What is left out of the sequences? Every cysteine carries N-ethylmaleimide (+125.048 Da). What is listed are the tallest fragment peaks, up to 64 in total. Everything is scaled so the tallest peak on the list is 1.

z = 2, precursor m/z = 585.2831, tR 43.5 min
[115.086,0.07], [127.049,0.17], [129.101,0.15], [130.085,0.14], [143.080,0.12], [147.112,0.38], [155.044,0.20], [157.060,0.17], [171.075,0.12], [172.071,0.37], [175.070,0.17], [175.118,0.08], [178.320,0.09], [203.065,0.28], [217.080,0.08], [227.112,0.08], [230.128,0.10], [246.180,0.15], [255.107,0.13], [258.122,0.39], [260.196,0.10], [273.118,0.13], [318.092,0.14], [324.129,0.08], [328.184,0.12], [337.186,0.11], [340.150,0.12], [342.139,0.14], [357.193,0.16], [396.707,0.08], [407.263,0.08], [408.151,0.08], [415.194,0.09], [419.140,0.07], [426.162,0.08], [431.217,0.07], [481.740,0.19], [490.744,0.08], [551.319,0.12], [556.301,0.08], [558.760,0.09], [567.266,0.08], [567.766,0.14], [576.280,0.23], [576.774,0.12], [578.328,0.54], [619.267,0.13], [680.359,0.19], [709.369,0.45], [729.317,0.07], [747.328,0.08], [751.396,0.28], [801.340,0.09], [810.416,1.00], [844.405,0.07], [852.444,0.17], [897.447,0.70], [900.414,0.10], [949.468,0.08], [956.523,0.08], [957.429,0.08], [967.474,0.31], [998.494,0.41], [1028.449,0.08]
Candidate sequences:
- GNTSTMGNFIK (prob. 99%)
Formula: C49H80N14O17S; Mass error: -2.6 ppm; Bond coverage: 8 of 10; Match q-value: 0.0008; Observed mass: 1168.552 Da; Residues the ladder does not order: G1-N2, G7-N8
Marked peaks:
y7 810.416
y8 897.447
y5 578.328
y6 709.369
y9 998.494
y1 147.112
b2 172.071
p-H2O++ 576.280
b2-NH3 155.044
y1-H2O 129.101
y1-NH3 130.085
b4-H2O 342.139
b3-H2O 255.107
b3 273.118
p-NH3++ 576.774
y2 260.196
y3 407.263
y7-H2O++ 396.707
y9-H2O++ 490.744

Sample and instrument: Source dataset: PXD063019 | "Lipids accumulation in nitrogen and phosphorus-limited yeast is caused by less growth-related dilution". Species in the dataset: Yarrowia lipolytica and Rhodotorula toruloides. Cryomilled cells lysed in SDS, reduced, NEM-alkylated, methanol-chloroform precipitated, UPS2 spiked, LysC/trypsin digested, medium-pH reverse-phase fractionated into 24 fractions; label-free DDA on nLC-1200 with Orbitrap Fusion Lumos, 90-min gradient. Conditions of this sample: strain: IFO0880; material: cells; method: label-free data-dependent acquisition, Orbitrap Fusion Lumos. Proteins were cut into peptides with trypsin. Fragmentation | HCD.